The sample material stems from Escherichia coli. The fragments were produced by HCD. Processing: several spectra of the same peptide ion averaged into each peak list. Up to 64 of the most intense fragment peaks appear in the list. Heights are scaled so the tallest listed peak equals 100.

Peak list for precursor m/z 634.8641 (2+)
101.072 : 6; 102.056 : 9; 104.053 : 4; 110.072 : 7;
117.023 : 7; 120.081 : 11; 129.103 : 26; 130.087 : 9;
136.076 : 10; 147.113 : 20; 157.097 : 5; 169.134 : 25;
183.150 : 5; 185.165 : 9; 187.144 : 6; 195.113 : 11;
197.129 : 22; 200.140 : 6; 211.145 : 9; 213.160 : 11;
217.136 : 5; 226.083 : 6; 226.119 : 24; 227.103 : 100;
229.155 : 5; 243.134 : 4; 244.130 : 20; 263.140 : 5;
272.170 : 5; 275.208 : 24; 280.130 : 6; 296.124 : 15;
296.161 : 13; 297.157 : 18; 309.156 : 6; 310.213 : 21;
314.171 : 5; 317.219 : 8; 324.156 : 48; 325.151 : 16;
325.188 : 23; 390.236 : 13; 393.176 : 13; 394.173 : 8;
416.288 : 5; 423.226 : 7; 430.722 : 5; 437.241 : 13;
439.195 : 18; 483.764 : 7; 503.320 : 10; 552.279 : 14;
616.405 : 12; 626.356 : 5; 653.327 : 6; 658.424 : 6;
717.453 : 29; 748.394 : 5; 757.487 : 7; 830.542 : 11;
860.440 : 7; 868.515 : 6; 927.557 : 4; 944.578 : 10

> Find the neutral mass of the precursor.
Mass (neutral) 1267.714 Da, computed as (m/z − 1.00728) × 2.

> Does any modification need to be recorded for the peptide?
Yes. On the peptide: cyclisation to pyroglutamate on Q1.

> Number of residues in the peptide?
Residue count: 11.

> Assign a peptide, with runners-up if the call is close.
Q(-17.03)NVNLTLIDKK
Match confidence: almost certain

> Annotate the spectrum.
129.103 y1-H2O; 130.087 y1-NH3; 147.113 y1; 226.083 b2; 275.208 y2; 297.157 a3; 325.151 b3; 390.236 y3; 439.195 b4; 503.320 y4; 552.279 b5; 616.405 y5; 626.356 precursor-NH3^2; 653.327 b6; 717.453 y6; 748.394 b7-H2O; 830.542 y7; 927.557 y8-NH3; 944.578 y8